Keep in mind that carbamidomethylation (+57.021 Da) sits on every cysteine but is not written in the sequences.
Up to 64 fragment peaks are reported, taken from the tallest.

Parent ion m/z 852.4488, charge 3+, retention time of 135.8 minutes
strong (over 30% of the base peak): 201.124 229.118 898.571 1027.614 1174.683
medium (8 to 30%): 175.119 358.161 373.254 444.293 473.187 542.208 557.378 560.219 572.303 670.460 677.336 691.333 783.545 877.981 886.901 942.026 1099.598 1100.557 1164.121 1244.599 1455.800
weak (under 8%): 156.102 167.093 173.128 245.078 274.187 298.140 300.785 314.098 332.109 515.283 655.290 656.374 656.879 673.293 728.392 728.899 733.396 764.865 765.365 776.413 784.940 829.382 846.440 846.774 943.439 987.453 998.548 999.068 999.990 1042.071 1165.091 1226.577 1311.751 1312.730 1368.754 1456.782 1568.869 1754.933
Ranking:
1) DIEDSIKGELSGHFEDLLLAVVR	99%
Mods: none
Calculated monoisotopic mass: 2554.3279 Da
Error: -1.3 ppm
Share of listed intensity explained: 91%
Bond coverage: 20 of 22
Protein: Annexin A3 (Anxa3, P14669)
Residues: 224-246
Precursor neutral mass: 2554.325 Da
Identified fragments:
175.119 y1
201.124 a2
229.118 b2
245.078 int ED
274.187 y2
314.098 int EDS-H2O
332.109 int EDS
358.161 b3
373.254 y3
444.293 y4
473.187 b4
542.208 b5-H2O
557.378 y5
560.219 b5
655.290 b6-H2O
656.374 y11^2+
656.879 y11^2+ M+1
670.460 y6
673.293 b6
691.333 b13^2+
728.392 y13^2+
728.899 y13^2+ M+1
733.396 y20^3+
764.865 b14^2+
765.365 b14^2+ M+1
776.413 y21^3+
783.545 y7
784.940 y14^2+
829.382 b15^2+
846.440 precursor-H2O^3+
846.774 precursor-NH3^3+
877.981 y16^2+
886.901 b16^2+
898.571 y8
942.026 y17^2+
943.439 b17^2+
987.453 b9
998.548 y18^2+
999.990 b18^2+
1027.614 y9
1042.071 y19^2+
1099.598 y20^2+
1100.557 b10
1164.121 y21^2+
1174.683 y10
1226.577 b12-H2O
1244.599 b12
1311.751 y11
1368.754 y12
1455.800 y13
1568.869 y14
1754.933 y16

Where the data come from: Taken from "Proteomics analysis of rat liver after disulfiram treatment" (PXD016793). Sampled organism(s): Rattus norvegicus. Liver homogenized in sodium deoxycholate buffer, reduced/alkylated (TCEP, chloroacetamide), trypsin digested, SDB-RPS StageTip cleanup; nanoLC C18 120 min gradient, Q Exactive HF-X DDA top20 HCD positive mode; MaxQuant LFQ. Conditions of this sample: strain: Sprague-Dawley; material: liver; treatment: disulfiram; dose: 100 mg/kg body weight; medium: standard diet; time: 12 weeks. The peptides come from proteins digested with trypsin. Fragment ions were generated by HCD.